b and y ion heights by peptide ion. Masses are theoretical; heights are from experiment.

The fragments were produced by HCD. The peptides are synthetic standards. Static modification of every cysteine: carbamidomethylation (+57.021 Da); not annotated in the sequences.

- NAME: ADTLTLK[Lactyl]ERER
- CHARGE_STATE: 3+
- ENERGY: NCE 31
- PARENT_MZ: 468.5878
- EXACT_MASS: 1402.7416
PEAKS
175.119  45 "y1"
187.071  24 "b2"
230.635  2 "y3++"
288.119  10 "b3"
304.162  3 "y2"
408.229  1 "b7++"
451.756  20 "y6++"
502.280  100 "y7++"
550.801  1 "b9++"
558.822  36 "y8++"
589.305  2 "y4"
609.346  75 "y9++"
615.335  1 "b6"
666.859  24 "y10++"
1003.553  1 "y7"
$$$$

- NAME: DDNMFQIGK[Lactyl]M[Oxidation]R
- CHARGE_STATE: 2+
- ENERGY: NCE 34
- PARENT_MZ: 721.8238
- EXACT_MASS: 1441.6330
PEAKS
175.119  27 "y1"
231.061  25 "b2"
322.154  10 "y2"
345.104  100 "b3"
476.145  23 "b4"
522.270  8 "y3"
579.292  82 "y4"
623.213  7 "b5"
692.376  51 "y5"
751.272  3 "b6"
820.435  50 "y6"
864.356  2 "b7"
967.503  55 "y7"
1098.543  10 "y8"
1212.586  1 "y9"
$$$$

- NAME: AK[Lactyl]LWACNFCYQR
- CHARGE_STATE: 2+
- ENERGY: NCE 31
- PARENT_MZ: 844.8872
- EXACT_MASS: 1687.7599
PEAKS
175.119  35 "y1"
272.160  100 "b2"
303.178  4 "y2"
385.245  38 "b3"
466.241  8 "y3"
571.324  7 "b4"
626.271  2 "y4"
642.361  5 "b5"
916.435  1 "b7"
1063.503  1 "b8"
1386.597  1 "b10"
1514.656  1 "b11"
$$$$

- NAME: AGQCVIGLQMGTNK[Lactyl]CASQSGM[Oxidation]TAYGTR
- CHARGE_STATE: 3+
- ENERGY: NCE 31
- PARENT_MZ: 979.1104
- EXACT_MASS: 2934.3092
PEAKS
175.119  77 "y1"
257.124  15 "b3"
276.167  7 "y2"
333.188  100 "y3"
408.189  20 "y7++"
496.251  62 "y4"
516.224  5 "b5"
567.289  32 "y5"
668.336  18 "y6"
686.329  31 "b7"
765.874  7 "b14++"
815.372  17 "y7"
872.393  19 "y8"
939.409  4 "y17++"
959.425  43 "y9"
1087.484  7 "y10"
1134.497  5 "b21++"
1174.516  33 "y11"
1245.553  23 "y12"
1432.643  4 "y26++"
$$$$

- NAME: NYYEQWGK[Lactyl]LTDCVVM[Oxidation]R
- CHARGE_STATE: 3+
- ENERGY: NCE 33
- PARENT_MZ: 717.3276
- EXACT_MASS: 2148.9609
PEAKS
175.119  100 "y1"
278.114  68 "b2"
322.154  42 "y2"
340.665  23 "y5++"
421.223  69 "y3"
441.177  82 "b3"
520.291  47 "y4"
570.219  29 "b4"
633.813  11 "y10++"
698.278  33 "b5"
884.357  49 "b6"
941.379  29 "b7"
1141.495  33 "b8"
1254.579  10 "b9"
1266.618  22 "y10"
$$$$

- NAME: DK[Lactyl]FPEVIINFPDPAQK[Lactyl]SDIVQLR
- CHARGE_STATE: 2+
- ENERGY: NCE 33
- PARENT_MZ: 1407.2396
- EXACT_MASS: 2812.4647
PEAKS
175.119  14 "y1"
288.203  7 "y2"
316.150  36 "b2"
416.262  11 "y3"
463.219  31 "b3"
515.330  7 "y4"
628.414  17 "y5"
663.872  3 "y11++"
689.314  4 "b5"
743.441  4 "y6"
788.383  7 "b6"
830.473  12 "y7"
843.446  3 "y14++"
901.467  6 "b7"
1014.551  3 "b8"
1030.589  10 "y8"
1158.648  5 "y9"
1326.738  100 "y11"
1441.765  5 "y12"
1538.817  53 "y13"
1685.886  14 "y14"
1783.890  3 "b15"
1799.929  13 "y15"
1913.013  9 "y16"
$$$$

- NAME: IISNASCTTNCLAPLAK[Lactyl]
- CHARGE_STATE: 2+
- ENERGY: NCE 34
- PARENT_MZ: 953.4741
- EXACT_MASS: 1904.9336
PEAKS
227.175  100 "b2"
314.207  33 "b3"
428.250  16 "b4"
499.287  33 "b5"
1592.741  19 "y14"
$$$$

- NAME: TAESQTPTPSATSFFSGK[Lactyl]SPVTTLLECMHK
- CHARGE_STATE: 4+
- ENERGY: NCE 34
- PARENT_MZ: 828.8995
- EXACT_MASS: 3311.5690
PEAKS
147.113  87 "y1"
173.092  100 "b2"
816.373  54 "b8"
836.923  57 "y14++"
$$$$

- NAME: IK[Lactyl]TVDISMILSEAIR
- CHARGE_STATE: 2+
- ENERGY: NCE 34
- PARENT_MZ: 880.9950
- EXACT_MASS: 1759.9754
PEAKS
175.119  21 "y1"
288.203  4 "y2"
314.207  67 "b2"
359.240  9 "y3"
401.245  8 "y7++"
415.255  26 "b3"
488.283  3 "y4"
575.315  16 "y5"
688.399  21 "y6"
801.483  18 "y7"
932.523  21 "y8"
1019.555  76 "y9"
1132.639  42 "y10"
1247.666  58 "y11"
1346.735  42 "y12"
1447.782  100 "y13"
$$$$

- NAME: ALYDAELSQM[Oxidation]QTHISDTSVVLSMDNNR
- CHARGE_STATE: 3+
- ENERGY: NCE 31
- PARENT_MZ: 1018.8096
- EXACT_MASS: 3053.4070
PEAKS
175.119  31 "y1"
185.128  70 "b2"
289.162  2 "y2"
348.192  17 "b3"
403.205  51 "y3"
425.198  3 "y7++"
463.219  30 "b4"
518.232  27 "y4"
524.266  6 "y9++"
534.256  11 "b5"
649.272  22 "y5"
663.298  30 "b6"
719.336  3 "y13++"
736.304  100 "y6"
776.383  24 "b7"
809.383  4 "b14++"
844.407  26 "y15++"
849.388  90 "y7"
852.898  2 "b15++"
863.415  17 "b8"
894.931  1 "y16++"
910.412  7 "b16++"
948.457  87 "y8"
958.960  6 "y17++"
960.936  5 "b17++"
1004.452  4 "b18++"
1032.478  10 "y18++"
1047.525  26 "y9"
1096.507  23 "y19++"
1134.557  24 "y10"
1140.023  55 "y20++"
1196.565  44 "y21++"
1235.605  25 "y11"
1261.087  24 "y22++"
1296.605  8 "y23++"
1326.612  1 "b24++"
1350.632  12 "y12"
1367.615  3 "b12"
1435.650  14 "y25++"
1437.664  20 "y13"
1550.748  2 "y14"
1687.807  1 "y15"
$$$$

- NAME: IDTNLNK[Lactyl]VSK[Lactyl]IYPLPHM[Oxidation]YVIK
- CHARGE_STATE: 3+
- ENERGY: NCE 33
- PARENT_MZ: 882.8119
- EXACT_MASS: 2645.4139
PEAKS
147.113  21 "y1"
229.118  34 "b2"
260.197  9 "y2"
330.166  7 "b3"
359.265  3 "y3"
444.209  23 "b4"
452.241  27 "y7++"
522.329  4 "y4"
557.293  19 "b5"
557.310  19 "y9++"
638.842  12 "y10++"
669.364  8 "y5"
671.336  3 "b6"
806.423  3 "y6"
838.958  5 "y13++"
871.452  11 "b7"
888.492  6 "y14++"
903.476  81 "y7"
970.520  12 "b8"
1016.560  7 "y8"
1113.613  100 "y9"
1257.668  4 "b10"
1276.676  56 "y10"
1389.760  13 "y11"
1589.876  5 "y12"
1676.908  13 "y13"
1775.976  4 "y14"
$$$$

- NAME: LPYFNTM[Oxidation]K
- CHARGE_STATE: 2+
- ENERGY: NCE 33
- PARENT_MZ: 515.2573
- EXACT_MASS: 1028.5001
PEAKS
147.113  70 "y1"
211.144  24 "b2"
294.148  17 "y2"
395.196  14 "y3"
458.715  100 "y7++"
509.239  26 "y4"
656.307  67 "y5"
819.371  73 "y6"
883.402  9 "b7"
916.423  22 "y7"
$$$$

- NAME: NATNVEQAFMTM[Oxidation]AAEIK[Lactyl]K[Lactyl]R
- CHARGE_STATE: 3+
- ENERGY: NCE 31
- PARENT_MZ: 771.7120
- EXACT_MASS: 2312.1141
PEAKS
175.119  84 "y1"
186.087  56 "b2"
287.135  26 "b3"
344.721  12 "y4++"
375.235  63 "y2"
500.246  9 "b5"
575.351  96 "y3"
688.435  88 "y4"
743.376  12 "y11++"
817.478  100 "y5"
828.385  29 "b8"
888.515  80 "y6"
907.445  8 "y14++"
959.552  30 "y7"
1106.587  15 "y8"
1207.541  12 "b11"
1207.635  32 "y9"
1338.676  7 "y10"
1485.744  13 "y11"
1684.840  5 "y13"
$$$$

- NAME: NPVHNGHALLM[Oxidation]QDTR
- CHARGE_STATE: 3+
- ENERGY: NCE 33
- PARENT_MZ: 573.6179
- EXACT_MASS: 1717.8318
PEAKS
175.119  30 "y1"
212.103  28 "b2"
276.167  100 "y2"
311.171  18 "b3"
378.680  28 "b7++"
414.199  28 "b8++"
470.741  14 "b9++"
519.252  16 "y4"
619.295  14 "b6"
666.288  24 "y5"
704.841  32 "y12++"
779.372  23 "y6"
$$$$